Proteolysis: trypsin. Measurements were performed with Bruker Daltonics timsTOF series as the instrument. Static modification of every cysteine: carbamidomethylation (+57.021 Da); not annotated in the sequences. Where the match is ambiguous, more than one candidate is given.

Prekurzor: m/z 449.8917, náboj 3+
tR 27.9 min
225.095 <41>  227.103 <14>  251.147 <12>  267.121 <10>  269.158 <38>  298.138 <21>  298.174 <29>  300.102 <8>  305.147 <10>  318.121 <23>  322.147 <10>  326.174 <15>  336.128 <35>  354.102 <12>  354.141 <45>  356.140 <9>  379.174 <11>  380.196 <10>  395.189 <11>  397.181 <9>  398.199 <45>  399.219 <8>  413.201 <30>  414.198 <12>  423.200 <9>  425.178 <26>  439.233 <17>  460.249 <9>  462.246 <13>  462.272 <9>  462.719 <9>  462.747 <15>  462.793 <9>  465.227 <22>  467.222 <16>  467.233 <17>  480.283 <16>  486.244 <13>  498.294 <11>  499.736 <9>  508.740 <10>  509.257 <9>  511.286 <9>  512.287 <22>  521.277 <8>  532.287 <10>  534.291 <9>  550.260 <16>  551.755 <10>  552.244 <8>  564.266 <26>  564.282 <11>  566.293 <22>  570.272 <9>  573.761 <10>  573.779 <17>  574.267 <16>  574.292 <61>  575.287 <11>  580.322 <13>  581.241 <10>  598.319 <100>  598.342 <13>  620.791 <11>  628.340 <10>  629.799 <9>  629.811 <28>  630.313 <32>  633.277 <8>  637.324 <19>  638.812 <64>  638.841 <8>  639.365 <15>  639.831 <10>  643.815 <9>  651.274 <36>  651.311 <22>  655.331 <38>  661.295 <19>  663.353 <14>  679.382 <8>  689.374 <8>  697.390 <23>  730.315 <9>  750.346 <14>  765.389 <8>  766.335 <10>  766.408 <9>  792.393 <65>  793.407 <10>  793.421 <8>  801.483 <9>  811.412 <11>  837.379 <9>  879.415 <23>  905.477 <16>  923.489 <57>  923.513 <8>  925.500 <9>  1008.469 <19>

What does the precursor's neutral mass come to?
The calculation (m/z − 1.00728) × 3 returns 1346.653 Da.

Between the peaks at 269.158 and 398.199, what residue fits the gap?
Difference 129.041, in line with glutamate (E) (residue mass 129.043).

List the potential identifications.
AESHPEVSIEHL
Assignment confidence: confident, 99%
Other contenders: nothing close

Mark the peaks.
y2: 269.16
ESH-H2O internal: 336.13
ESH internal: 354.14
y3-H2O: 380.20
a4: 397.18
y3: 398.20
PEVS internal: 413.20
b4: 425.18
y8++: 462.25
y8++ iso1: 462.75
SIEH internal: 467.22
y4: 511.29
y10++: 574.29
y5: 598.32
y11-H2O++: 629.81
y11-H2O++ iso1: 630.31
y11++: 638.81
b6: 651.27
PEVSIE internal: 655.33
y6-H2O: 679.38
y6: 697.39
b7: 750.35
b8: 837.38
y8-H2O: 905.48
y8: 923.49

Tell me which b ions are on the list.
b4, b6, b7 and b8.